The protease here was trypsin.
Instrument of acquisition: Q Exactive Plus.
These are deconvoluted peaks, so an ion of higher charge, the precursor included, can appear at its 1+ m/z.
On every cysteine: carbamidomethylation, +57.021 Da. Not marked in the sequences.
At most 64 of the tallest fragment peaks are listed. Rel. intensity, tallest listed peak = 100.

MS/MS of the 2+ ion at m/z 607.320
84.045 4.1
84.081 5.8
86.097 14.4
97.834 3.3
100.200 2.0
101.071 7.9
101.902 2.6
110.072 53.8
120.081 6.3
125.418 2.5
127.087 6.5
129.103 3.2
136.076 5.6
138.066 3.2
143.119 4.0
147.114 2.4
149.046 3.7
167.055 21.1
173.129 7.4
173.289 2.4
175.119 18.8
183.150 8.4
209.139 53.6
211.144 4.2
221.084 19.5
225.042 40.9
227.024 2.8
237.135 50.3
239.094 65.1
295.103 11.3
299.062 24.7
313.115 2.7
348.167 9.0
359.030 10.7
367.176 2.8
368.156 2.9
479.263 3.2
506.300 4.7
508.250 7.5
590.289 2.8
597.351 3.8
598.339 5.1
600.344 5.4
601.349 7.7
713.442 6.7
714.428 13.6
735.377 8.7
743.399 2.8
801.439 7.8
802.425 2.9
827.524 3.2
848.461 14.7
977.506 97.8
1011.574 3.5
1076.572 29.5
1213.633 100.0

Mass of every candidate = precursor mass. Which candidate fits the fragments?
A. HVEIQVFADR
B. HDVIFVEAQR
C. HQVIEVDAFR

HVEIQVFADR, listed as A.

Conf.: firm, 99%
Identified fragments:
* 175.119 = y1
* 508.250 = y4
* 735.377 = y6
* 848.461 = y7
* 977.506 = y8
* 1076.572 = y9
* 237.135 = b2
* 479.263 = b4
* 348.167 = b3-18
* 590.289 = b5-17
* 209.139 = a2
* 1213.633 = p
* 84.045 = imm. E-18
* 86.097 = imm. L/I
* 101.071 = imm. Q
* 110.072 = imm. H
* 120.081 = imm. F